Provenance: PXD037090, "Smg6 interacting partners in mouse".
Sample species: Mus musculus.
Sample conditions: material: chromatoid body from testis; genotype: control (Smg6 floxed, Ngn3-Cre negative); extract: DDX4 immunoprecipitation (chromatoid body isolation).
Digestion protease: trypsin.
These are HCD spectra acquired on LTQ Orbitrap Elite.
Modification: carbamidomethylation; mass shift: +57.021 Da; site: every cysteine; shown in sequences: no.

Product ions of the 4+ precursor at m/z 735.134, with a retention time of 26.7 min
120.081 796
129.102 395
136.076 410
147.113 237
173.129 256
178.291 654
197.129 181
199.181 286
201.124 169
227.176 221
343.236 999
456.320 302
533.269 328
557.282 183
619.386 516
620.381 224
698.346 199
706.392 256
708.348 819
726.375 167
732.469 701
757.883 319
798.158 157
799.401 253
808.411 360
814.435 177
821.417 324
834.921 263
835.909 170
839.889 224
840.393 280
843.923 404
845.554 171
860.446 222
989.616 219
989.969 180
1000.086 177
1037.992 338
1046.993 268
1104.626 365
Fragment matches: y3 at 343.236, b13^2+ at 708.348, imm(F) at 120.081, y6 at 732.469, y5 at 619.386, imm(Y) at 136.076, b16^2+ at 843.923, y1-H2O at 129.102, y10 at 1104.626, b15^2+ at 808.411, b20-H2O^2+ at 1037.992, b14^2+ at 757.883, y4 at 456.320, int. IL-CO at 199.181, b20^2+ at 1046.993, b16-H2O^2+ at 834.921, int. VT-CO at 173.129, b15-H2O^2+ at 799.401, y1 at 147.113, int. IL at 227.176, y9 at 989.616, b20^3+ at 698.346, int. PV at 197.129, y7 at 845.554, int. VT at 201.124
Candidate: FGMLKDHQSVTGNVTAFDGSILYLPVK [high]
Chemical formula: C134H209N33O39S
Cleavages seen: 12 of 26
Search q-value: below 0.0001
Taxon: Mus musculus